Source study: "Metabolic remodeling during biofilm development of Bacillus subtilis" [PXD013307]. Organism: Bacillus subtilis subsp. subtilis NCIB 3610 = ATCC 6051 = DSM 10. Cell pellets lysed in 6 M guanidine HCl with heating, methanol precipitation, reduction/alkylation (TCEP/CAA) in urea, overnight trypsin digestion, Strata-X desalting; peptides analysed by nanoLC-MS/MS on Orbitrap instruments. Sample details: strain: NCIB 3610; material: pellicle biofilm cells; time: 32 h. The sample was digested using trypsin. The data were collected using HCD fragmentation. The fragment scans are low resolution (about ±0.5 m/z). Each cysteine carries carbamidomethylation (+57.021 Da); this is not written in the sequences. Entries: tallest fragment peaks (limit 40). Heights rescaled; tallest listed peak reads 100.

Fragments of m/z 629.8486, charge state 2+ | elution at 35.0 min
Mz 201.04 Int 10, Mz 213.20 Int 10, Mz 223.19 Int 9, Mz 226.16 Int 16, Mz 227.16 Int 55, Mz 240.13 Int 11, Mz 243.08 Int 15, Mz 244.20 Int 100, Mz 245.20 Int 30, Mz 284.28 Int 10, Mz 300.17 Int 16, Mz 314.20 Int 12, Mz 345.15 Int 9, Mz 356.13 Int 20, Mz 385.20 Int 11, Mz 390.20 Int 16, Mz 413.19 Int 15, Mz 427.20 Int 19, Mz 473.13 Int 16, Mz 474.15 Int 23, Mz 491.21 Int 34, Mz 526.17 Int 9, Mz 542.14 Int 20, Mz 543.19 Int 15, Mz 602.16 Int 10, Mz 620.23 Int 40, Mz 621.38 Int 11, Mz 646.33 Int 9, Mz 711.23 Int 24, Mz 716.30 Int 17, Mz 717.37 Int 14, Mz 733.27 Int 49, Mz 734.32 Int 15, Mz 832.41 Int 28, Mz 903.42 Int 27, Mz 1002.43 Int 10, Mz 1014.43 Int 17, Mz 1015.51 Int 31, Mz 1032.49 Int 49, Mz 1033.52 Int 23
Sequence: LIEAVIETNEK [99%]
Mods: none
Molecular formula: C55H95N13O20
Theoretical neutral mass: 1257.6816 Da
Precursor error: +0.8 ppm
Matched intensity: 52%
Backbone bonds with an ion: 7 of 10
From protein: UDP-glucose 6-dehydrogenase TuaD (tuaD, O32271)
Protein positions: 282-292
Protein's organism: Bacillus subtilis
Assigned peaks: 227.16 -> b2; 356.13 -> b3; 390.20 -> y3; 427.20 -> b4; 473.13 -> y4-H2O; 474.15 -> y4-NH3; 491.21 -> y4; 526.17 -> b5; 620.23 -> y5; 716.30 -> y6-NH3; 733.27 -> y6; 734.32 -> y6 iso1; 832.41 -> y7; 903.42 -> y8; 1014.43 -> y9-H2O; 1032.49 -> y9; 1033.52 -> y9 iso1